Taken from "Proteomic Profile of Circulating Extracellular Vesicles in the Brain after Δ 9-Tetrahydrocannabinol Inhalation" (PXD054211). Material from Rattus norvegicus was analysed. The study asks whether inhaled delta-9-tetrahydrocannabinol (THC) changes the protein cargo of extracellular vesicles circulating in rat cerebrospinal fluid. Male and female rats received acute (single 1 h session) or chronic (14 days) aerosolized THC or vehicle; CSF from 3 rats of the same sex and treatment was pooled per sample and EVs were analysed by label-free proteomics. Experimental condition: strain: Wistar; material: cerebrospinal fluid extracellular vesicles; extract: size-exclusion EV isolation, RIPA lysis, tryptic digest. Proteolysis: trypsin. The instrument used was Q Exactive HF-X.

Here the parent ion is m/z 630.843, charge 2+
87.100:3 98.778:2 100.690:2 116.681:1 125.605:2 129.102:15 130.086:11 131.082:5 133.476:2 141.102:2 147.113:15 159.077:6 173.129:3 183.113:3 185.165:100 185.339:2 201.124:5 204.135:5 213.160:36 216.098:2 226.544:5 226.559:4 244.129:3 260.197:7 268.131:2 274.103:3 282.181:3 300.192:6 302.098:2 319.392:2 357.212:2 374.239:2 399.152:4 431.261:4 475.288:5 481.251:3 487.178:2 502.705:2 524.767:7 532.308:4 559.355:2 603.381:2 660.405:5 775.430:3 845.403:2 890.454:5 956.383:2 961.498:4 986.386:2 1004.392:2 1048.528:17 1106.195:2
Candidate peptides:
- VLSADDK(+57.02)TNIK [tentative]
- VLSADD(+57.02)KTNIK [speculative]
These differ only in where the modification sits.
Fragment matches (first sequence): 185.165 -> a2 | 213.160 -> b2 | 1048.528 -> y9 | 129.102 -> y1-18 | 147.113 -> y1 | 130.086 -> y1-17 | 524.767 -> y9^2+ | 260.197 -> y2 | 300.192 -> b3 | 159.077 -> int SA | 660.405 -> y5 | 201.124 -> int LS | 475.288 -> y4 | 131.082 -> int SA-28 | 890.454 -> y7 | 961.498 -> y8 | 274.103 -> int SAD | 282.181 -> b3-18 | 173.129 -> int LS-28 | 775.430 -> y6 | 183.113 -> int LS-18 | 481.251 -> y8^2+ | 357.212 -> y3-17 | 302.098 -> int ADD | 374.239 -> y3 | 216.098 -> int TN